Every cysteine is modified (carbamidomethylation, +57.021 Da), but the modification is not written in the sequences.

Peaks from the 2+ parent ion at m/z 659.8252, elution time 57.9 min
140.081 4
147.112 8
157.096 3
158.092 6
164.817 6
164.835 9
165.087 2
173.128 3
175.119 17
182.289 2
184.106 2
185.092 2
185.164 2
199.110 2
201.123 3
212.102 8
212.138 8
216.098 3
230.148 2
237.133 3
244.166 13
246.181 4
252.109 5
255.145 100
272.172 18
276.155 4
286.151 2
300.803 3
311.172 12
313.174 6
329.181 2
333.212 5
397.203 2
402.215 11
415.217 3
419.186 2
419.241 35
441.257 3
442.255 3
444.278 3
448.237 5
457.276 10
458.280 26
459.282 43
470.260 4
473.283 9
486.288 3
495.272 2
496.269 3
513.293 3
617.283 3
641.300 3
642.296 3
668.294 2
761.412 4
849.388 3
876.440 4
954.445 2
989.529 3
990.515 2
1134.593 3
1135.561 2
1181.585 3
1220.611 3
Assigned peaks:
147.112: y1 +K
244.166: y2 +P
470.260: y4 +PE
954.445: y8
1181.585: y10 +NL
252.109: b2 +HN
849.388: b7
ID: HNLASYYPEPK
Match probability: 90%
Modified residues: none
Formula: C61H87N15O18
Mass error: +0.4 ppm
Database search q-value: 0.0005
Observed mass: 1317.636 Da
Stretches of unproven order: A4-Y7, P8-E9

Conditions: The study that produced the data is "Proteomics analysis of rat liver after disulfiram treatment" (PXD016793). The origin of the sample is Rattus norvegicus. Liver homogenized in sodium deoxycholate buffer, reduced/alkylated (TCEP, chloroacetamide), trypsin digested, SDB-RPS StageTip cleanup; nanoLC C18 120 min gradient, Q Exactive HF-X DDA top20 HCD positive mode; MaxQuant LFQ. The protease here was trypsin. Dissociation method: HCD.